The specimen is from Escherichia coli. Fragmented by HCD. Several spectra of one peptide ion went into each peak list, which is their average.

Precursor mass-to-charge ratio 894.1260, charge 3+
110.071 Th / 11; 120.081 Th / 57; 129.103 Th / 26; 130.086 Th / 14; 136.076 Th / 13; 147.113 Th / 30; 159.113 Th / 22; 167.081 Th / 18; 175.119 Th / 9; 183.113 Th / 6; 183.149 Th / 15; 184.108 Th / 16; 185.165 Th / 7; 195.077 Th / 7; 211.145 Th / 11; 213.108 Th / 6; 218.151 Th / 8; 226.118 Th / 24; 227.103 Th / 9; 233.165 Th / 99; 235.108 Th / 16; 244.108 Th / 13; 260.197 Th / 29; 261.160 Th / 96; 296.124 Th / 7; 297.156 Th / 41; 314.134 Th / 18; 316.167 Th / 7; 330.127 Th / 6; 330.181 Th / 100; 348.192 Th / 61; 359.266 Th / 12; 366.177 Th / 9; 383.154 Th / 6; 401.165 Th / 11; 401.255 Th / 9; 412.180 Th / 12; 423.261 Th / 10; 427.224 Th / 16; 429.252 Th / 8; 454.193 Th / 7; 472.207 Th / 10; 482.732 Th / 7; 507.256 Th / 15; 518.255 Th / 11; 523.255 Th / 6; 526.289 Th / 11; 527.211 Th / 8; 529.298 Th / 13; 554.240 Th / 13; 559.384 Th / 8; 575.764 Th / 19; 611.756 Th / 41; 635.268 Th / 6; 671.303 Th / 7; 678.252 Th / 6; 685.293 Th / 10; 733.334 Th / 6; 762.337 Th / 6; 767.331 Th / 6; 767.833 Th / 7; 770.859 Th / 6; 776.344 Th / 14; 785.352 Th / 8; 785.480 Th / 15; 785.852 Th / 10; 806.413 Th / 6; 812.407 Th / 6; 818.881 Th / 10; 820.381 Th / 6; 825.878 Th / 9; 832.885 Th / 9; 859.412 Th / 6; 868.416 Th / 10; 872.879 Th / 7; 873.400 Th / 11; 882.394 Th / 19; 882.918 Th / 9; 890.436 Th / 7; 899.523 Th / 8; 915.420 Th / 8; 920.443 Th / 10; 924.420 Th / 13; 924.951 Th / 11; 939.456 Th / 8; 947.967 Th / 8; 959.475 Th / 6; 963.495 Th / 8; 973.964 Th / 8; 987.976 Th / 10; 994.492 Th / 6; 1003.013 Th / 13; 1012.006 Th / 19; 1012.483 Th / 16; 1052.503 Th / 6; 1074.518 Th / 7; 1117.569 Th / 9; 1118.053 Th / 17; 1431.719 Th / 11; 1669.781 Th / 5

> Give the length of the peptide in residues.
Residues: 25.

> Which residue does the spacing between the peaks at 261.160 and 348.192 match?
Delta = 87.032; match: serine (S) (residue mass 87.032).

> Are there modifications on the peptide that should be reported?
Yes; a potassium ion in place of a proton on D11.

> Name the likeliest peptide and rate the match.
LFSVPNPGAADDFLSVINPESLVIK, carrying a potassium ion in place of a proton (+37.956 Da) at an undetermined site
Confidence in the match: secure, 99%

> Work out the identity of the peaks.
- 120.081: imm F
- 129.103: y1-H2O
- 130.086: y1-NH3
- 147.113: y1
- 226.118: internal-PGA
- 227.103: internal-PE
- 233.165: a2
- 235.108: internal-FS
- 260.197: y2
- 261.160: b2
- 296.124: internal-PES-H2O
- 297.156: internal-PGAA
- 314.134: internal-PES
- 330.181: b3-H2O
- 348.192: b3
- 359.266: y3
- 366.177: internal-PNPG
- 427.224: internal-PESL
- 429.252: b4-H2O
- 526.289: internal-PESLV
- 559.384: y5
- 785.480: y7
- 899.523: y8
- 963.495: y18++
- 1003.013: y19-H2O++
- 1012.006: y19++
- 1117.569: y21++
- 1118.053: y21++ 13C

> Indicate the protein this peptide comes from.
Glutamine--tRNA ligase (glnS, P00962), residues 476 to 500.

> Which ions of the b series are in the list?
b2 and b3.

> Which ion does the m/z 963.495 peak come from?
The identity of the m/z 963.495 peak is y18++: the last 18 residues (GAADDFLSVINPESLVIK), charge 2+.

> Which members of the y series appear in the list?
y1, y2, y3, y5, y7, y8, y18, y19 and y21.